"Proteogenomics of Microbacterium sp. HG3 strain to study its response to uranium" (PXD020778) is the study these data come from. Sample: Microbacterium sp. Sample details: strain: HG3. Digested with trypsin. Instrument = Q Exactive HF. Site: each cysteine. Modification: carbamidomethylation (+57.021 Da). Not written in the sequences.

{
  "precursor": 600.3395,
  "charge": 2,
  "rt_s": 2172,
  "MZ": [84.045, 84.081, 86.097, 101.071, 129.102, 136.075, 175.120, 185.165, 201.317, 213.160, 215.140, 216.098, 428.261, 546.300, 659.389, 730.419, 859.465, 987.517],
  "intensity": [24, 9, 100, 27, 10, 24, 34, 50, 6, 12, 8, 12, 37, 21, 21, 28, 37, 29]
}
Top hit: IVQEALSNAVR
Probability correct: 0.99
Other contenders: none
Modified residues: none
Molecular formula: C51H90N16O17
Mass error: -2.1 ppm
Explained intensity: 78%
Bonds covered: 6 of 10
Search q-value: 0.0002
Residues whose order the peaks leave open: I1-V2, S7-V10
Ion assignments:
86.097 imm L/I
185.165 a2
859.465 y8
175.120 y1
987.517 y9
730.419 y7
101.071 imm Q
84.045 imm E-H2O
659.389 y6
546.300 y5
213.160 b2